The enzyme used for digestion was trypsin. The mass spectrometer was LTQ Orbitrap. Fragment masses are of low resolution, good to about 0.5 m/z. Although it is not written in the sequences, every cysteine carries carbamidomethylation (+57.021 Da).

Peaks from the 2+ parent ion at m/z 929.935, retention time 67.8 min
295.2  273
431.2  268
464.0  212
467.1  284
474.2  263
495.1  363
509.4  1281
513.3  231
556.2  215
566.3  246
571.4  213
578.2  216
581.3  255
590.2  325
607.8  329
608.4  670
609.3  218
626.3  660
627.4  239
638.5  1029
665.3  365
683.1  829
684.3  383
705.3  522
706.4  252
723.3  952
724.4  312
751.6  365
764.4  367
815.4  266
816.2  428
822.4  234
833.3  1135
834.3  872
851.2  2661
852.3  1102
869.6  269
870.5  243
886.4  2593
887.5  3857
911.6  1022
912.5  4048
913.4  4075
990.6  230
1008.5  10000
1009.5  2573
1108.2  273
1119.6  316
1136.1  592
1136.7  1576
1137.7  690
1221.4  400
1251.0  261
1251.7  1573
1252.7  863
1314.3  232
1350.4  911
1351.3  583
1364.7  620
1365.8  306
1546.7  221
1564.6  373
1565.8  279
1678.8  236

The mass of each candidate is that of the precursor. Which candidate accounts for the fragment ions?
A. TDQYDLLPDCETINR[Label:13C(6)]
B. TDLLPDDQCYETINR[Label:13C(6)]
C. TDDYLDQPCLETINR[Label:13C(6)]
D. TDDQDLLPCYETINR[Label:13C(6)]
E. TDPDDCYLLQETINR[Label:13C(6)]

Option C.

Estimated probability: 99%
Ion assignments: 295.2 (y2); 509.4 (y4); 638.5 (y5); 751.6 (y6); 911.6 (y7); 1008.5 (y8); 1136.7 (y9); 1251.7 (y10); 626.3 (y10(2+)); 1364.7 (y11); 683.1 (y11(2+)); 764.4 (y12(2+)); 495.1 (b4); 608.4 (b5); 723.3 (b6); 851.2 (b7); 1221.4 (b10); 1350.4 (b11); 1564.6 (b13); 1678.8 (b14); 990.6 (y8-H2O); 1119.6 (y9-NH3); 590.2 (b5-H2O); 705.3 (b6-H2O); 833.3 (b7-H2O); 1546.7 (b13-H2O); 467.1 (a4); 609.3 (b5+i); 706.4 (b6-H2O+i); 724.4 (b6+i); 852.3 (b7+i); 1009.5 (y8+i); 1137.7 (y9+i); 1252.7 (y10+i); 1351.3 (b11+i); 1365.8 (y11+i); 1565.8 (b13+i)